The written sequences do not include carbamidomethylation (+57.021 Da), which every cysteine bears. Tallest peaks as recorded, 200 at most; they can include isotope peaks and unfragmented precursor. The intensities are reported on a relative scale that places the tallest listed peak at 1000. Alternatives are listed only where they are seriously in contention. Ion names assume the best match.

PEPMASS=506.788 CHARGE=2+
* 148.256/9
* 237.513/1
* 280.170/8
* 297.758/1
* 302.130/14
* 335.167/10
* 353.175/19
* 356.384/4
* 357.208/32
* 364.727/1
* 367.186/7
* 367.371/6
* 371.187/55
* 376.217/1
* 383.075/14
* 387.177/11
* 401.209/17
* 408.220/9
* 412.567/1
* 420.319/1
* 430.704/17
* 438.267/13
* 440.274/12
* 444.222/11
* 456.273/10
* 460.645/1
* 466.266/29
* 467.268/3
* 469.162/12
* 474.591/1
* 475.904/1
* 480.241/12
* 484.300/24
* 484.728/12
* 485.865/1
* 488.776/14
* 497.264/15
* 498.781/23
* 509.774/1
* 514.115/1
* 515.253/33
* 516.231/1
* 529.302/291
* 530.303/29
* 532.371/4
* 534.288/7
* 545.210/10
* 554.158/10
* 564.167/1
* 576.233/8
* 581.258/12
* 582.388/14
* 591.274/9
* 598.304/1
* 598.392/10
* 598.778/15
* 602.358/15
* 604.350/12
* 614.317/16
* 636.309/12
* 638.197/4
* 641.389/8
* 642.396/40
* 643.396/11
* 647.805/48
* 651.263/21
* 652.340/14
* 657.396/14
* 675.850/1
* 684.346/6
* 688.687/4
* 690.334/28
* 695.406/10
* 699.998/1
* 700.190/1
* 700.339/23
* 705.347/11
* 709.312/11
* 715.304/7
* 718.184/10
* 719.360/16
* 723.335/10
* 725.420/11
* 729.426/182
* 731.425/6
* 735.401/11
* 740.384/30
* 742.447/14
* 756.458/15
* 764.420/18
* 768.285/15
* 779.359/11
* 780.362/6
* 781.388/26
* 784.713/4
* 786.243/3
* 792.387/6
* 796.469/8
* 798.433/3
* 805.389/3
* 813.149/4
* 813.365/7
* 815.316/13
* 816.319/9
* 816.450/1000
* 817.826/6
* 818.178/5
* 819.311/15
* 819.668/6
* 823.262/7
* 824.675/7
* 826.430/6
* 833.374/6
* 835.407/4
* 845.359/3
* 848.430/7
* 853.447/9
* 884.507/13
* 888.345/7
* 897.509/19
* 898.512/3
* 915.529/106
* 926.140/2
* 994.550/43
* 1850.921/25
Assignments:
b4-H2O	353.175
b4	371.187
b5-H2O	466.266
b5-H2O iso1	467.268
y5	529.302
y5 iso1	530.303
y6	642.396
y6 iso1	643.396
y7	729.426
y8-H2O	798.433
y8	816.450
y9-H2O	897.509
y9-H2O iso1	898.512
y9	915.529
Top hit: PVSSLPSGLR
Certainty: almost certain, 99%
Modifications: none | Molecular formula: C44H77N13O14 | Explained intensity: 61% | Cleavages seen: 5 of 9 | Precursor neutral mass: 1011.561 Da | Residues whose order the peaks leave open: P6-R10

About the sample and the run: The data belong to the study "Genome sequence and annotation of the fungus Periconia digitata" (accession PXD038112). The sample was sourced from Periconia digitata. Sample conditions: strain: Y3 (CNCM I-4278); material: mycelium. Peptides were generated by digestion with trypsin. Spectra were acquired on timsTOF Pro.